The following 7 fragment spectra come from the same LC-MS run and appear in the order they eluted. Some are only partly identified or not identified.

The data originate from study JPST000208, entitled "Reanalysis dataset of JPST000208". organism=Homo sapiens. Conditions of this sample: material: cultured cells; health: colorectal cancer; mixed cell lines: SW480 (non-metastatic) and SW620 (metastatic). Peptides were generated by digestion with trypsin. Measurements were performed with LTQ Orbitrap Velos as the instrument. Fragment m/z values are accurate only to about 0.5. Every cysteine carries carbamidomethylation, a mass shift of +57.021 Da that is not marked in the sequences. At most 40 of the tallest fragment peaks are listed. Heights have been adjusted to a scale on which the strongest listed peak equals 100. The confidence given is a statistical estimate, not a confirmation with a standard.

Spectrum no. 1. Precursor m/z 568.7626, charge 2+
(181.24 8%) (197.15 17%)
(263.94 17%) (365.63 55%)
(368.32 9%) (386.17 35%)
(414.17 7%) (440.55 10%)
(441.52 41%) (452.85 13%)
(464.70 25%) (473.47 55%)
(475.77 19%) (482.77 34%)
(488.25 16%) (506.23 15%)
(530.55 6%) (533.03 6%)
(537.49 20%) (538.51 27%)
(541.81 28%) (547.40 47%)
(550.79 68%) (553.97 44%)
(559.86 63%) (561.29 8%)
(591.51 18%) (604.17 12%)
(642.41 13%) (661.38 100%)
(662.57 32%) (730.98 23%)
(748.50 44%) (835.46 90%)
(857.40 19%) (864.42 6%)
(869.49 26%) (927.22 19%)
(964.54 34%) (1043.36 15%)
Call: TAESSGGPSTSR
Reliability: 95%
Peak identities:
547.40 → y5
661.38 → y7
748.50 → y8
835.46 → y9
964.54 → y10
482.77 → y10²⁺
857.40 → b10-H2O
559.86 → prec-H2O²⁺
662.57 → y7+i

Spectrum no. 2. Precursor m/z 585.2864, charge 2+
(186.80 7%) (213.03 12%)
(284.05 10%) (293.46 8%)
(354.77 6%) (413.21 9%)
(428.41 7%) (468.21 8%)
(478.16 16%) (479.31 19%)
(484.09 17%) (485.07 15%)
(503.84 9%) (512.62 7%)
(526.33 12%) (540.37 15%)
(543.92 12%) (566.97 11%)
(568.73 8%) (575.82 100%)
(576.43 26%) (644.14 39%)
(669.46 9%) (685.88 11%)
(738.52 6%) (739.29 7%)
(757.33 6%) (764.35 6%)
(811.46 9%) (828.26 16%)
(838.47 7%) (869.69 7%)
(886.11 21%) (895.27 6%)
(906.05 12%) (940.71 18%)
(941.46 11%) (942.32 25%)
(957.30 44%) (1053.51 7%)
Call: no confident match

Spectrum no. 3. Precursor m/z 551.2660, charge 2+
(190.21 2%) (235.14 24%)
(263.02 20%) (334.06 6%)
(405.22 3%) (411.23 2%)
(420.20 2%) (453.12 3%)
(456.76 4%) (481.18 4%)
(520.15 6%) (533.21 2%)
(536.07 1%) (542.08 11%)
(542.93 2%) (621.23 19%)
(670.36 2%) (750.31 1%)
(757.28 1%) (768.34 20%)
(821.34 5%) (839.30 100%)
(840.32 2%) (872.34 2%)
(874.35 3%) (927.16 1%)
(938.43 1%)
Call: YVEDGLSYR
Reliability: 50%
Peak identities:
839.30 → y7
263.02 → b2
520.15 → y4-H2O
821.34 → y7-H2O
235.14 → a2
542.08 → prec-H2O²⁺
840.32 → y7+i

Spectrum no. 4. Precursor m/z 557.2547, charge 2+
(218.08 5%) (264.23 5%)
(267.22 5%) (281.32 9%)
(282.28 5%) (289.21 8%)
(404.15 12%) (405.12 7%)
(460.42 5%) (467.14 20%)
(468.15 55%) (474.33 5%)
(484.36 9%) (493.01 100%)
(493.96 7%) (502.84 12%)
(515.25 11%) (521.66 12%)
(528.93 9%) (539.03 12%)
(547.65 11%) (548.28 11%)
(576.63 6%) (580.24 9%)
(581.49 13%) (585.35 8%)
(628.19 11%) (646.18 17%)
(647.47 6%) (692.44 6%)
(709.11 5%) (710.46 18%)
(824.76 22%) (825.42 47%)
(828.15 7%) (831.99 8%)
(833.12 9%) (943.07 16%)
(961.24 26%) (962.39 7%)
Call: no confident match

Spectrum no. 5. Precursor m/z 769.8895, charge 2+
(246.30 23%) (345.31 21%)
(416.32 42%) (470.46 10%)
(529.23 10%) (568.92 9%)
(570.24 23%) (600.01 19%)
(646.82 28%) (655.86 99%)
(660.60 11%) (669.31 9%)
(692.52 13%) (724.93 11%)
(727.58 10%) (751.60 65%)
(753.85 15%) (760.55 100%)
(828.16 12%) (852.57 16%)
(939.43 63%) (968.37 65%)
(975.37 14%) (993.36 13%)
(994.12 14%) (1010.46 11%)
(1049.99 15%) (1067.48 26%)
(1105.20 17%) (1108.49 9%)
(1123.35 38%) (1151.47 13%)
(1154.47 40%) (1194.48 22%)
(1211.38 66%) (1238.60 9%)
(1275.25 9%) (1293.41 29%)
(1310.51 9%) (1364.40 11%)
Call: unidentified

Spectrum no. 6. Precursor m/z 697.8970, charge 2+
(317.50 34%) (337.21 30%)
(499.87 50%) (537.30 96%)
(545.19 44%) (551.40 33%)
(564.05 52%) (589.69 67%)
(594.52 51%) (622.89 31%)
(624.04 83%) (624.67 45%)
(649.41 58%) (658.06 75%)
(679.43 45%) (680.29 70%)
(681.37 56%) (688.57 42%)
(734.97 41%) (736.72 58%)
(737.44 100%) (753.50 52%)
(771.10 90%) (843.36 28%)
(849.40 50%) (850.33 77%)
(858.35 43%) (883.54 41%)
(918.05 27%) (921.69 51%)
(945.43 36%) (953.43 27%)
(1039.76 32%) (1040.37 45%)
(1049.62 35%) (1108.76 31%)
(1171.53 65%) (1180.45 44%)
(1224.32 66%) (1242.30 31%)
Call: unassigned

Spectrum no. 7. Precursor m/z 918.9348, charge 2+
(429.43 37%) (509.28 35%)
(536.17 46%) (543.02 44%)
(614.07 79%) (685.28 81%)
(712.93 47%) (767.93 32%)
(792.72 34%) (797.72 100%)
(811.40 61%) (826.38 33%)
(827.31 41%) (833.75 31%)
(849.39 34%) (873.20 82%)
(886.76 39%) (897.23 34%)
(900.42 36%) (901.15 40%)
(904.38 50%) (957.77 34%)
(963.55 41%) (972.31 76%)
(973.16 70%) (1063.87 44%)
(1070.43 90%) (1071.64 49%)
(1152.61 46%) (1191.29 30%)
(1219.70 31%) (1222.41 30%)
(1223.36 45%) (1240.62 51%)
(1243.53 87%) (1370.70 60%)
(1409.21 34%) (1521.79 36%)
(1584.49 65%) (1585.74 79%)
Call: unassigned